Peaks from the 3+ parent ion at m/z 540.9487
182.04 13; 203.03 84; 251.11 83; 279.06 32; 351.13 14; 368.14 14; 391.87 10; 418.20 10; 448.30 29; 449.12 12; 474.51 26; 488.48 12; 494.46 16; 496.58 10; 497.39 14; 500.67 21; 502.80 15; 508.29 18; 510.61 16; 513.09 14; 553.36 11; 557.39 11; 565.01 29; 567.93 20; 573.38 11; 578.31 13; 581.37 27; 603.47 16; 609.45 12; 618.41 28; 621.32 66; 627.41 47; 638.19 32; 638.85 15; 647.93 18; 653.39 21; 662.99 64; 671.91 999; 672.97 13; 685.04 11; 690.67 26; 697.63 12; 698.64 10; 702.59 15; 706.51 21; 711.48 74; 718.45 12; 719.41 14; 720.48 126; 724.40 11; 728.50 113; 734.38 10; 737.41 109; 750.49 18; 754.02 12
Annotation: 565.01: y9^2, 621.32: y10^2, 671.91: y11^2, 448.30: y11^3, 737.41: y12^2, 279.06: b2, 627.41: b11^2, 720.48: b12^2, 662.99: y11-H2O^2, 728.50: y12-H2O^2, 618.41: b11-H2O^2, 711.48: b12-H2O^2, 251.11: a2
Suggested sequence: FMTLLGHSRPIWY
Confidence: 99%
PTMs: none
Mass error: -2.5 ppm
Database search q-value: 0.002
Observed mass: 1619.824 Da
Cleavage: one end was not made by the enzyme
Stretches of unproven order: L5-I11

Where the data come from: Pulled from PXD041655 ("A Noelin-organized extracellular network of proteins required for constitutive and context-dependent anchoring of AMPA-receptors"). Species listed for the study: Mus musculus and Rattus norvegicus. The sample: method: Orbitrap Elite, nanoLC-MS/MS, CID top-10, positive; genotype: Noelin-1/2/3 triple knockout; treatment: affinity purification with anti-GluA1-4 antibody mix. Digestion of the proteins employed trypsin. Tandem mass spectra were obtained by CID. MS2 resolution: low (0.5 m/z tolerance).